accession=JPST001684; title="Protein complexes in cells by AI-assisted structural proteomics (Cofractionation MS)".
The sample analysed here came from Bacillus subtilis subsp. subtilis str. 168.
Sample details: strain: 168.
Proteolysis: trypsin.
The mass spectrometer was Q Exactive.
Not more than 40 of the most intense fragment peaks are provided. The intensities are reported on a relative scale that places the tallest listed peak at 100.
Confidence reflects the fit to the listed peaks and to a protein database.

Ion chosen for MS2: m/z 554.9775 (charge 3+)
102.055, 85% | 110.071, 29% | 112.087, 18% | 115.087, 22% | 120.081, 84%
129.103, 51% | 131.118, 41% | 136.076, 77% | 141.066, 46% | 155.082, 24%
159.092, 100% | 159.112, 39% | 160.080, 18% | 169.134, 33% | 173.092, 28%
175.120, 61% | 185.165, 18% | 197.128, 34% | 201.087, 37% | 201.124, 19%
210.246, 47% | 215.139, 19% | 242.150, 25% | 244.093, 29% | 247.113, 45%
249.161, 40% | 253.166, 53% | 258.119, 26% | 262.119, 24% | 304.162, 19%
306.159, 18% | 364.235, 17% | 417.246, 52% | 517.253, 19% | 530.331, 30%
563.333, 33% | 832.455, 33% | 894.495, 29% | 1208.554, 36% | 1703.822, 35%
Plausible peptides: {"LIHAQVLDNELIER": "90%"}
Mods: none; Calculated monoisotopic mass: 1661.9101 Da; Share of listed intensity explained: 23%; Backbone bonds with an ion: 6 of 13; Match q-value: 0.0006; Protein match: Putative amidohydrolase YtcJ (ytcJ, O34355); Position in protein: 361-374; Protein's organism: Bacillus subtilis; Measured neutral mass: 1661.911 Da; Residues whose order the peaks leave open: L1-H3, A4-Q5, V6-E10
Identified fragments: 102.055 is E immonium, 175.120 is y1+, 417.246 is y3+, 563.333 is b5+, 530.331 is y4+, 110.071 is H immonium, 304.162 is y2+, 112.087 is R-NH3 immonium, 364.235 is b3+